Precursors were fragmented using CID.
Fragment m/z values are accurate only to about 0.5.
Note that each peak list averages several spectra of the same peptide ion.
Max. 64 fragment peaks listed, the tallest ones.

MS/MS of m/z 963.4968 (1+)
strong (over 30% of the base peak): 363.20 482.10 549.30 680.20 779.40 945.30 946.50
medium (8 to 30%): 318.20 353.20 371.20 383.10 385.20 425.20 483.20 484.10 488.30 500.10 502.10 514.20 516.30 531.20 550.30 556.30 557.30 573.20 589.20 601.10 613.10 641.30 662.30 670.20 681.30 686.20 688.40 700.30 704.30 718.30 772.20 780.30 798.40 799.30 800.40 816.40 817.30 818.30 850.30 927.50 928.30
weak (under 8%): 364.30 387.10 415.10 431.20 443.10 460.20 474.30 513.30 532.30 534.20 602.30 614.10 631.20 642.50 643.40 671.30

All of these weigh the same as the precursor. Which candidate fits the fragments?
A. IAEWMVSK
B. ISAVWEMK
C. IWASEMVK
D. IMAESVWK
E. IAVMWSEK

E (IAVMWSEK). Matched b and y ions per candidate: 5 for A, 5 for B, 4 for C, 4 for D and 9 for E.

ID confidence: 0.99
Fragment ions: {"y3": 363.20, "y4": 549.30, "y5": 680.20, "y6": 779.40, "b6": 688.40, "y5-H2O": 662.30, "b7-H2O": 799.30, "y3 13C": 364.30, "y4 13C": 550.30, "y5 13C": 681.30, "y6 13C": 780.30, "b7-H2O 13C": 800.40}